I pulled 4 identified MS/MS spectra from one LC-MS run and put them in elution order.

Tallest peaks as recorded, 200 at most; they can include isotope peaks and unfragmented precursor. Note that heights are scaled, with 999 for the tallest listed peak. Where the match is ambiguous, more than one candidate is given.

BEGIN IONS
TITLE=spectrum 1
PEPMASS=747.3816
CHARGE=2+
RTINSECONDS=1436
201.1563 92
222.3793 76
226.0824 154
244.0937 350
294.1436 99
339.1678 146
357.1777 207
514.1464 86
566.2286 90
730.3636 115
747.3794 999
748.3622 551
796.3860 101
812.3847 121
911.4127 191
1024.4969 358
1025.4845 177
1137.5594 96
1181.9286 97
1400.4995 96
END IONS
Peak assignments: 226.0824 b2-H2O | 244.0937 b2 | 339.1678 b3-H2O | 357.1777 b3 | 747.3794 prec^2+ | 796.3860 y6 | 911.4127 y7 | 1024.4969 y8
Match: ENLILDNYKEDK [0.90]
Intensity explained: 60% | Cleavages seen: 5 of 11 | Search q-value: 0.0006 | Precursor neutral mass: 1492.749 Da

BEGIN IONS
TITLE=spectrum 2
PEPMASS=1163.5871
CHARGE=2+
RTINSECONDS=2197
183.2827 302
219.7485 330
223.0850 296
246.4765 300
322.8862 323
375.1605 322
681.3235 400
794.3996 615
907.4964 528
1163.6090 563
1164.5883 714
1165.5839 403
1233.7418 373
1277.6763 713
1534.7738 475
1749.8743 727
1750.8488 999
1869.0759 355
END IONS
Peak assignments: 681.3235 y5 | 794.3996 y6 | 907.4964 y7 | 1277.6763 y11 | 1534.7738 y13 | 1749.8743 y16
Match: FSAASIGSAQEGAELLLQENYK [0.90]
Intensity explained: 40% | Cleavages seen: 6 of 21 | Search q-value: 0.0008 | Precursor neutral mass: 2325.160 Da

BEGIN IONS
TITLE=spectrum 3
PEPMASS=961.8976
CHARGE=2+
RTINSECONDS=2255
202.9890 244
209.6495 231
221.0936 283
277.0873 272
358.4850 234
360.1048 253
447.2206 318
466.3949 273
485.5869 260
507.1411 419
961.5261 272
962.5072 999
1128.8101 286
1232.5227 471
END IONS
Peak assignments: 277.0873 EM[Oxidation] internal | 360.1048 b3 | 447.2206 y4 | 507.1411 b4 | 1232.5227 y10
Match: DDEM[Oxidation]ALDDFNFFDANK [0.90]
Intensity explained: 36% | Cleavages seen: 4 of 15 | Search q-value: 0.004 | Precursor neutral mass: 1921.781 Da

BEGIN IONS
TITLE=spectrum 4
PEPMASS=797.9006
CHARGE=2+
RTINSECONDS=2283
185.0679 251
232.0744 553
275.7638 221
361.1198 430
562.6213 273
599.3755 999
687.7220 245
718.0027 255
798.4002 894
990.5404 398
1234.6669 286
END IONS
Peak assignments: 232.0744 b2 | 361.1198 b3 | 599.3755 y5 | 990.5404 y8 | 1234.6669 y10
Match: AC[Carbamidomethyl]ELMYLDPELIK [0.90]
Intensity explained: 55% | Cleavages seen: 4 of 12 | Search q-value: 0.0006 | Precursor neutral mass: 1593.787 Da

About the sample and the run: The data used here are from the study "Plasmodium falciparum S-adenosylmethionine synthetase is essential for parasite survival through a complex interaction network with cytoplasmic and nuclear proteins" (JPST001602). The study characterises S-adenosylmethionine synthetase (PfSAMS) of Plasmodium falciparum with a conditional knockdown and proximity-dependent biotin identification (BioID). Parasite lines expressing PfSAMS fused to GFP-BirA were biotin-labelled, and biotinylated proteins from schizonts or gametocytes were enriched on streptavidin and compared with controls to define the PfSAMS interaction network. Recorded for this sample: organism: Plasmodium falciparum; strain: NF54; extract: streptavidin pull-down of biotinylated proteins; method: nanoLC-MS/MS Orbitrap Exploris 480 DDA positive mode. Proteins were cut into peptides with trypsin. MS2 fragmentation method: HCD.